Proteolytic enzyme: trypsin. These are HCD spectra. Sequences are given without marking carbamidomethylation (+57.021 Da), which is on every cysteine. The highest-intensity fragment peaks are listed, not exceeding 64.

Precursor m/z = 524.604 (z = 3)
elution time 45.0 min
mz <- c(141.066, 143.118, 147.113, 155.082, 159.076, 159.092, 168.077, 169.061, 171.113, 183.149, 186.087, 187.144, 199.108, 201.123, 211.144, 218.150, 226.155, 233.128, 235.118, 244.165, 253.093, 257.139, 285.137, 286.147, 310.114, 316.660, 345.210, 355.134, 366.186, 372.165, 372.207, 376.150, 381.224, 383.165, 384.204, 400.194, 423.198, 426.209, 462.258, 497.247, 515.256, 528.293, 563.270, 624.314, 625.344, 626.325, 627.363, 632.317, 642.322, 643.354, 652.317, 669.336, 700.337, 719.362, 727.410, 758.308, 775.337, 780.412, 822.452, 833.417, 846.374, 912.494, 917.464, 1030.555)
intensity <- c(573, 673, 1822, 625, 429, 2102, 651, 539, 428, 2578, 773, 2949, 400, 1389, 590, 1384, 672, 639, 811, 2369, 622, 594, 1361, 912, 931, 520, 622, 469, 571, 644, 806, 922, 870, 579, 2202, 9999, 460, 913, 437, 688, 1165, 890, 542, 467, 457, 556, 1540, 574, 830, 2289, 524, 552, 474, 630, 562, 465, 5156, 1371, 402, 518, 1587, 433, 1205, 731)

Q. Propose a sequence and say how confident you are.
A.
* RENPYDAVVFHPK, probability 99%

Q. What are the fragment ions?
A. 147.113: y1, 226.155: y2-18, 244.165: y2, 376.150: internal-PYD, 381.224: y3, 383.165: b3-17, 384.204: internal-VFH, 400.194: b3, 497.247: b4, 528.293: y4, 627.363: y5, 758.308: b6-17, 775.337: b6, 846.374: b7, 912.494: y8

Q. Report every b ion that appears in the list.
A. b3, b4, b6 and b7.

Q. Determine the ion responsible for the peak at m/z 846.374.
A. The ion at m/z 846.374 is b7, corresponding to the first 7 residues (RENPYDA), charge 1+.

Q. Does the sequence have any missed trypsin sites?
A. 1 skipped, after R1.

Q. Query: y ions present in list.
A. y1, y2, y3, y4, y5 and y8.